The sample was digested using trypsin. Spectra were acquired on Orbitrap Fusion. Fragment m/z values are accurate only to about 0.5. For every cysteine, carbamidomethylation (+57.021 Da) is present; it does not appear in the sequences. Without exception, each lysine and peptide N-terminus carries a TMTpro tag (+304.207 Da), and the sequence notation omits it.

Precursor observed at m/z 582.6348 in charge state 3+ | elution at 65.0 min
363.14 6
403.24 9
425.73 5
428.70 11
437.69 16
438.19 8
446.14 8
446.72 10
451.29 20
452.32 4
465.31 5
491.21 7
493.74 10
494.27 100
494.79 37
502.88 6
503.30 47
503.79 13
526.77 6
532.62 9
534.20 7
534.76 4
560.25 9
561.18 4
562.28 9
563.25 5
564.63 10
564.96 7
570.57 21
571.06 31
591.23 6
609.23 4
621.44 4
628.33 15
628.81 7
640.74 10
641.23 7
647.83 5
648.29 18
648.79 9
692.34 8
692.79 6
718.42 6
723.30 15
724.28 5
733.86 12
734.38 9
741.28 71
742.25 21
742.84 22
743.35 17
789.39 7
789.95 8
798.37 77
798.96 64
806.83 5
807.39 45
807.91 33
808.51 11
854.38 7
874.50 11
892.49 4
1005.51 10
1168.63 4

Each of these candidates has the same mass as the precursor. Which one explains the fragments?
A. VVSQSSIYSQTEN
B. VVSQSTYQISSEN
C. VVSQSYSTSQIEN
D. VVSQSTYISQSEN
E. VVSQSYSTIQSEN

Option A. b and y ions matched to peaks: 9 for A, 2 for B, 2 for C, 3 for D and 2 for E.

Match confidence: firm
Fragment assignments: y3 at 363.14, b6-H2O 2+ at 437.69, b6 2+ at 446.72, y4 at 491.21, b7-H2O 2+ at 494.27, b7 2+ at 503.79, y5-H2O at 560.25, a3 at 562.28, b9 2+ at 628.33, b10 2+ at 692.34, b4 at 718.42, y6-H2O at 723.30, b11-H2O 2+ at 733.86, y6 at 741.28, y6 iso1 at 742.25, b11 2+ at 742.84, b12-H2O 2+ at 798.37, b12 2+ at 807.39, y7 at 854.38, b6-H2O at 874.50, b6 at 892.49, b7 at 1005.51, b8 at 1168.63